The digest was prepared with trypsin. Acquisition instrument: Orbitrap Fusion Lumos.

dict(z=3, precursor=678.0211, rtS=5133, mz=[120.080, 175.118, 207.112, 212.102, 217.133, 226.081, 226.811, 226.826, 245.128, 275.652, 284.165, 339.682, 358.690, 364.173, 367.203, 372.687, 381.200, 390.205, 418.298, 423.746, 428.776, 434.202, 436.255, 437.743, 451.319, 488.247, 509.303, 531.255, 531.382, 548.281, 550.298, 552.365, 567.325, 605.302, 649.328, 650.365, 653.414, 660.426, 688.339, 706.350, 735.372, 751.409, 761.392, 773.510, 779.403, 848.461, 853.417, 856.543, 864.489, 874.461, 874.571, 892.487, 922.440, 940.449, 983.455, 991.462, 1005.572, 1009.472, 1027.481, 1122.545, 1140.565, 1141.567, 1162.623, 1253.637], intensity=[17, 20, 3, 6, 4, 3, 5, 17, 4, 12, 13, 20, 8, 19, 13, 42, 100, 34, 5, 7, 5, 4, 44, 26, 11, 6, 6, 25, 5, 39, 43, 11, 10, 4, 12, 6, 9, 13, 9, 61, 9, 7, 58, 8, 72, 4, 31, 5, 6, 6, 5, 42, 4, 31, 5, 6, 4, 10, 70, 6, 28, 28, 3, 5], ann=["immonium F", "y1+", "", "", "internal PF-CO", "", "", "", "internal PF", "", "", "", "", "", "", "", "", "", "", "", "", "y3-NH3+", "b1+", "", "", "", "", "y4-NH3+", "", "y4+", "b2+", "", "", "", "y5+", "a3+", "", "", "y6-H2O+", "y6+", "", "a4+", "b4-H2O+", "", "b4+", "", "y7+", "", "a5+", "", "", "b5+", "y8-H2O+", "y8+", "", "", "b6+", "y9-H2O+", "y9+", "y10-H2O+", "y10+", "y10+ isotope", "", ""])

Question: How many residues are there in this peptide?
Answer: 15 residues long.

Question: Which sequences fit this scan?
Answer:
- [TMTpro]-MNQTLLSSFGTPFER (prob. 0.99)

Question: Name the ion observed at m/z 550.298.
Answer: The ion b2+ accounts for m/z 550.298: the first 2 residues (MN), charge 1+.

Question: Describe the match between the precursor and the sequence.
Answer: From the calculated m/z, 678.0213, an error of -0.3 ppm follows.

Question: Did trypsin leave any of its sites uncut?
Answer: No missed sites.